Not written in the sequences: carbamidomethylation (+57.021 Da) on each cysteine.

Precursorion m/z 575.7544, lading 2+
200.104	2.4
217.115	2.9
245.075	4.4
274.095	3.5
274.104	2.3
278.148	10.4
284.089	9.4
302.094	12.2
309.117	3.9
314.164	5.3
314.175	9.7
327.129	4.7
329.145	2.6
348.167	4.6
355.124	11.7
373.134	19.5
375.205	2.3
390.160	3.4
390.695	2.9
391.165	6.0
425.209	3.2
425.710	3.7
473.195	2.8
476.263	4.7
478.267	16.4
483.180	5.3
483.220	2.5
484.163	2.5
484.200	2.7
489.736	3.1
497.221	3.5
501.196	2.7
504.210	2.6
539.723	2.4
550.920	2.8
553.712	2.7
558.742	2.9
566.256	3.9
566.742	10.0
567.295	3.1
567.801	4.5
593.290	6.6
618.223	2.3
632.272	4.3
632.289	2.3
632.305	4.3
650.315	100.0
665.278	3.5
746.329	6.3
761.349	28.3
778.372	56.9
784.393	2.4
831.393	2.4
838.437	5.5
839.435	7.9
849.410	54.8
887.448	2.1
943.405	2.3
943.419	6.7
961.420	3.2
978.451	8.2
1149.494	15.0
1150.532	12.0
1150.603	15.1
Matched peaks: y6 = 650.315 | y7 = 778.372 | y8 = 849.410 | y7-NH3 = 761.349 | b4 = 373.134 | y4 = 478.267 | b3 = 302.094 | b4-H2O = 355.124 | y2 = 278.148 | prec-H2O++ = 566.742 | b3-H2O = 284.089 | y9 = 978.451 | y5 = 593.290 | b5-H2O = 483.180 | internal DE = 245.075 | y6-H2O = 632.305 | y8++ = 425.209 | y9-NH3 = 961.420 | y9++ = 489.736 | a5 = 473.195 | b5 = 501.196 | internal EAQ = 329.145 | b5-NH3 = 484.163 | internal AQ = 200.104 | y8-H2O = 831.393 | a3 = 274.104
Best hit: GDEAQGDSLMK
Assignment confidence: 99%
PTMs: none
Calculated mass: 1149.4972 Da
Precursor mass error: -2.6 ppm
Explained intensity: 68%
Protein: Sel1 domain protein repeat-containing protein (Amuc_0241, B2UMD5)
Location: 375-385
Observed mass: 1149.494 Da

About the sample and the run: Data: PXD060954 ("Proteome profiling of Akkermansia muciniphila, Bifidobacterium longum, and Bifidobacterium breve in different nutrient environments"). Derived from Akkermansia muciniphila ATCC BAA-835. The sample: strain: ATCC BAA-835; treatment: monoculture; medium: BHI base medium; material: cell pellet; time: 24 h. Enzyme used for proteolysis: trypsin. Measurements were performed with timsTOF Pro as the instrument.